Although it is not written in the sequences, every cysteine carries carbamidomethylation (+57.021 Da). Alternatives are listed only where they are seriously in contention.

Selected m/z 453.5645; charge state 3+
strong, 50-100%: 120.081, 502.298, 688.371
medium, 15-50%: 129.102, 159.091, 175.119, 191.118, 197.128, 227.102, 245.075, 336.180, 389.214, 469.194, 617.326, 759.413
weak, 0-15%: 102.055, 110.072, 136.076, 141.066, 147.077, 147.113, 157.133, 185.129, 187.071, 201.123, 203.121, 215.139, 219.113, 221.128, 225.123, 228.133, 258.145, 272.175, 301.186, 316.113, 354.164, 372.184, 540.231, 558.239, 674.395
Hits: {"ELEDALADLNQK": 0.99}
PTMs: none
Elemental formula: C57H95N15O23
Monoisotopic mass: 1357.6725 Da
Precursor error: -0.6 ppm
Share of listed intensity explained: 43%
From protein: Tropomyosin 3 (Q0ZDL9)
Position in protein: 231-242
Neutral mass: 1357.672 Da
Annotation:
147.113: y1 +K
389.214: y3 +NQ
502.298: y4 +L
617.326: y5 +D
558.239: b5
129.102: y1-H2O
258.145: y2-NH3
372.184: y3-NH3
225.123: b2-H2O
354.164: b3-H2O
469.194: b4-H2O
540.231: b5-H2O
102.055: a1
215.139: a2
157.133: int AL-CO
185.129: int AL
187.071: int DA
228.133: int LN
245.075: int ED
316.113: int EDA

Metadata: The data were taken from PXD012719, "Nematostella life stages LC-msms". Material from Nematostella vectensis was analysed. The enzyme used for digestion was trypsin. These spectra were measured on Q Exactive. Where isotope peaks gave a fragment's charge, it was converted to its singly charged m/z.